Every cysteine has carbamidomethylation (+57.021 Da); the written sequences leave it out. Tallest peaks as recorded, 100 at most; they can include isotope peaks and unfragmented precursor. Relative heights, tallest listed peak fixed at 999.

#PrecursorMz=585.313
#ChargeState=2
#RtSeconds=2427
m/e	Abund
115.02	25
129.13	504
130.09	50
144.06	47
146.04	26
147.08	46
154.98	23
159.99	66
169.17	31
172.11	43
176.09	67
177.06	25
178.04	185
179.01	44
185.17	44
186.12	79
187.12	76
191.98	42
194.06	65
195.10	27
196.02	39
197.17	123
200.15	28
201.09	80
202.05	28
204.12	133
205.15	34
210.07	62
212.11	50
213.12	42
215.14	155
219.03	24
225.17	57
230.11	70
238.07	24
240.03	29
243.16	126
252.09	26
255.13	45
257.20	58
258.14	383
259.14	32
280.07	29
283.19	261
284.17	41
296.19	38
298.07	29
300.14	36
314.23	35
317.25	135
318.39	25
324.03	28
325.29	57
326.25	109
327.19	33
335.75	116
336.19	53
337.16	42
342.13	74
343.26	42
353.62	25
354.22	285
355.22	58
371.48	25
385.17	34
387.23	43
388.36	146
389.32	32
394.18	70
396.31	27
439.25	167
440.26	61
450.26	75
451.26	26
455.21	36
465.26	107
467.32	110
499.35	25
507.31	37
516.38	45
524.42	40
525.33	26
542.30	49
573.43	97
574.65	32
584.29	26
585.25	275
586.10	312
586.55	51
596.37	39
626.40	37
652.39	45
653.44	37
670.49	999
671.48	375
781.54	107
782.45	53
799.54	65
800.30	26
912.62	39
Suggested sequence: GAELEPGQALGK, 99%
Elemental formula: C50H84N14O18
Monoisotopic mass: 1168.6088 Da
Intensity explained: 42%
Bond coverage: 10 of 11
Annotation: 129.13 [b2]; 147.08 [y1]; 204.12 [y2]; 258.14 [b3]; 317.25 [y3]; 335.75 [y7^2]; 354.22 [b4-17]; 355.22 [b4-17+i]; 388.36 [y4]; 389.32 [y4+i]; 499.35 [y5-17]; 516.38 [y5]; 573.43 [y6]; 670.49 [y7]; 671.48 [y7+i]; 781.54 [y8-18]; 799.54 [y8]; 912.62 [y9]

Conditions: Peptides were produced with trypsin as the protease. Acquired with HCD fragmentation. Fragment masses are of low resolution, good to about 0.5 m/z.